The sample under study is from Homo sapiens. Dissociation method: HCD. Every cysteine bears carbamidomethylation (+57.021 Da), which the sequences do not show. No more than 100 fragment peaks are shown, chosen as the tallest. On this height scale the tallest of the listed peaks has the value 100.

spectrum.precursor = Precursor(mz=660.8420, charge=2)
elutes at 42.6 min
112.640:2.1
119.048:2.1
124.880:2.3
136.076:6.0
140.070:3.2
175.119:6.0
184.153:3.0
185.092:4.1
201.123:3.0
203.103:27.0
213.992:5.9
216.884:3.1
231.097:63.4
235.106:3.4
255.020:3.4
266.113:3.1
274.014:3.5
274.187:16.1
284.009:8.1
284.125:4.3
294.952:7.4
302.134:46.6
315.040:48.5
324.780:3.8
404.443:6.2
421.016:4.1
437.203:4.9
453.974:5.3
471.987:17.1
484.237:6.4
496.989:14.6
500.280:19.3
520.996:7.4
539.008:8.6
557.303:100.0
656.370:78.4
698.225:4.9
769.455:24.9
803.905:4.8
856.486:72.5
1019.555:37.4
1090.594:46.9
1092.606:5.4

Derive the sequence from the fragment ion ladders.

Precursor m/z = 660.8420, charge = 2+, neutral mass = 1319.669 Da.

Stepping through the y ions from the C-terminus, beginning from water plus a proton (19.018):
y1 175.119: +156.101 = R
y2 274.187: +99.068 = V
y4 500.280: +226.093 = possibly E + P (order not shown)
y5 557.303: +57.023 = G
y6 656.370: +99.067 = V
y7 769.455: +113.085 = L/I
y8 856.486: +87.031 = S
y9 1019.555: +163.069 = Y
y10 1090.594: +71.039 = A
Gap from the last y ion to MH+: 230.08 = possibly E + T (order not shown)

b ions: N-terminus first, starting mass one proton (1.007):
b2 231.097: +230.090 = possibly E + T, or M + V (order not shown)
b3 302.134: +71.037 = A

Together the steps give <230.090>AYSLVG<226.093>VR, with each open stretch written as its mass. Mass does not tell L from I, so L stands for either.

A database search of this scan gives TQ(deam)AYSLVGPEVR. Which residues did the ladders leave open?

TQ(deam) accounts for the 230.090 gap (calc. 230.090).
PE accounts for the 226.093 gap (calc. 226.095).
Total: 1319.672 Da calculated, 1319.669 Da from the precursor.

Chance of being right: 0.99
Fragment matches:
136.076,imm Y
175.119,y1
201.123,int(SL)
203.103,a2
231.097,b2
235.106,int(AY)
274.187,y2
284.125,b3-H2O
302.134,b3
500.280,y4
557.303,y5
656.370,y6
769.455,y7
856.486,y8
1019.555,y9
1090.594,y10